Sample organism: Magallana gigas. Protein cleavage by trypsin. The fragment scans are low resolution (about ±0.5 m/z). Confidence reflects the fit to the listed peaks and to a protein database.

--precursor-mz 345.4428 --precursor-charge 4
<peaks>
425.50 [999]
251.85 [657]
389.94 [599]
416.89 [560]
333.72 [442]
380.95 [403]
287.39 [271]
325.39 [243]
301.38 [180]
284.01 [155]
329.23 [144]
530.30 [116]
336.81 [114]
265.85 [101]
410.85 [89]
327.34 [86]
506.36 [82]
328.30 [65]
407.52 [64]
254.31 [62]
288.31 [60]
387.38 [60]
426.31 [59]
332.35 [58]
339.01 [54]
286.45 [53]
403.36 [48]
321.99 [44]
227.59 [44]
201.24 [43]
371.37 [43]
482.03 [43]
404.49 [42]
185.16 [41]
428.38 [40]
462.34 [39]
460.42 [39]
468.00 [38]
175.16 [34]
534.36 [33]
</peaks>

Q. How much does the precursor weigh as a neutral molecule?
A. 1377.742 Da, the result of (m/z minus 1.00728) times 4.

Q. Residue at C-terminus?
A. Residue: lysine (K).

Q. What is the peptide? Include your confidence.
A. MREIAEGFLGKK, probability 0.99

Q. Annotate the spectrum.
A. 265.85 b4++, 284.01 y8+++, 301.38 b5++, 325.39 y6++, 332.35 y3, 389.94 y7++, 416.89 y11+++, 425.50 y8++, 482.03 y9++, 530.30 b4